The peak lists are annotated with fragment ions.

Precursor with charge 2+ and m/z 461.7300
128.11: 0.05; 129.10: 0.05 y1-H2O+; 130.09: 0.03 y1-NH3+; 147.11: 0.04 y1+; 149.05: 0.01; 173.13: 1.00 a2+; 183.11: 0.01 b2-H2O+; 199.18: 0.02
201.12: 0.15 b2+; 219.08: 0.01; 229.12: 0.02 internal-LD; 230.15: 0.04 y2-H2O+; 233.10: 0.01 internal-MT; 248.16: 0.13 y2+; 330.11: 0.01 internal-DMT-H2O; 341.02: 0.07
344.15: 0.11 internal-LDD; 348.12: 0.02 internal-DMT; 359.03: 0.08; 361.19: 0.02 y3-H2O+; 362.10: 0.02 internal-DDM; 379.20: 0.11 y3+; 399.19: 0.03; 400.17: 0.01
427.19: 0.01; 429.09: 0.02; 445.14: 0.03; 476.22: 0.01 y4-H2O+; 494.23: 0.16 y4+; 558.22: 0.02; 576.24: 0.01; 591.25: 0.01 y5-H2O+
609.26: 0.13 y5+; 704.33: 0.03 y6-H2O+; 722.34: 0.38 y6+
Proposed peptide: SLLDDMTK (very likely)
PTMs: none | Calculated monoisotopic mass: 921.4477 Da | Backbone bonds with an ion: 6 of 7 | Protein match: Zyxin (ZYX, Q15942)

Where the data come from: The sample comes from Homo sapiens. The fragmentation method was HCD.